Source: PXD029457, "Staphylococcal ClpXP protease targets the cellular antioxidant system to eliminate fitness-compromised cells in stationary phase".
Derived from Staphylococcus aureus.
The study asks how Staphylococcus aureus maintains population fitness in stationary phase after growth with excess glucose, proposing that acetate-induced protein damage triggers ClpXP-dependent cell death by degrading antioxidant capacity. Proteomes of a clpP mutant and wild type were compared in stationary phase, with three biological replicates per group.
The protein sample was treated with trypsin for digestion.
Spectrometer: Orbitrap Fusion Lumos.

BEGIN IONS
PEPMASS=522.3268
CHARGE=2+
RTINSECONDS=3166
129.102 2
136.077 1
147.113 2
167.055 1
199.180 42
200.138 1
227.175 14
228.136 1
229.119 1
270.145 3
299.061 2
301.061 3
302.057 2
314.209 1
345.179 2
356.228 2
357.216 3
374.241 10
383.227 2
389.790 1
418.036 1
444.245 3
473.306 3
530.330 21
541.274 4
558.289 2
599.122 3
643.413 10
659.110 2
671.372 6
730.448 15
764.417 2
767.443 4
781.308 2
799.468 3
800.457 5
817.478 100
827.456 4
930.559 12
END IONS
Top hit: LLSSLGVNIK, secure, 99%
Mods: none
Molecular formula: C47H86N12O14
Calculated mass: 1042.6386 Da
Precursor error: +0.4 ppm
Precursor neutral mass: 1042.639 Da
Order taken from the database: N8-I9
Fragment annotation: 129.102 is y1-H2O, 147.113 is y1, 199.180 is a2, 200.138 is int. NI-CO, 227.175 is b2, 228.136 is int. NI, 314.209 is b3, 345.179 is int. SSLG, 356.228 is y3-H2O, 357.216 is y3-NH3, 374.241 is y3, 383.227 is b4-H2O, 473.306 is y4, 530.330 is y5, 643.413 is y6, 730.448 is y7, 799.468 is y8-H2O, 800.457 is y8-NH3, 817.478 is y8, 930.559 is y9